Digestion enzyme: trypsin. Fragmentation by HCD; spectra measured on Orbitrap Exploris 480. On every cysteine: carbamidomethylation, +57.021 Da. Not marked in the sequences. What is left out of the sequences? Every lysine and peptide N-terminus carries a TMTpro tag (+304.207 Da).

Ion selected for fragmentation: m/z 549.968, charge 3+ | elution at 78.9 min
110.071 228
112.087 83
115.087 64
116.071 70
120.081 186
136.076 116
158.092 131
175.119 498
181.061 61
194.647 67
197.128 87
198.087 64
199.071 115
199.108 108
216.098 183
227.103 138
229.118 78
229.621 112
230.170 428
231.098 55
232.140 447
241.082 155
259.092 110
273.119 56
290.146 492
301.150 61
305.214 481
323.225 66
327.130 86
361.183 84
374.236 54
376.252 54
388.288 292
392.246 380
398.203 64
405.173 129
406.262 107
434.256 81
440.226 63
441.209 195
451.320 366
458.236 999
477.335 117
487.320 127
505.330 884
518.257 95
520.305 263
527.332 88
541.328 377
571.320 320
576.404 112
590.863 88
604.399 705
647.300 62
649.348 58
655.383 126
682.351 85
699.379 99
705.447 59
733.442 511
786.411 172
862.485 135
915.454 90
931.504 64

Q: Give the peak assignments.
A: 112.087 (immonium R-NH3), 158.092 (y1-NH3), 175.119 (y1), 198.087 (int SQ-H2O), 199.108 (int PE-CO), 216.098 (int SQ), 227.103 (int PE), 229.118 (int VE), 229.621 (y4²⁺), 231.098 (int EE-CO), 232.140 (y2), 241.082 (int EE-H2O), 259.092 (int EE), 305.214 (intact tag), 361.183 (y3), 392.246 (b1), 440.226 (y4-H2O), 441.209 (y4-NH3), 458.236 (y4), 477.335 (a2), 487.320 (b2-H2O), 505.330 (b2), 571.320 (y5), 576.404 (a3), 604.399 (b3), 682.351 (y6-NH3), 699.379 (y6), 705.447 (a4), 733.442 (b4), 786.411 (y7), 862.485 (b5), 915.454 (y8), 931.504 (b6-H2O)

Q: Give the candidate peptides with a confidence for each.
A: SLVEESQLPEGR (confidence 99%)

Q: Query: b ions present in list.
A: b1, b2, b3, b4 and b5.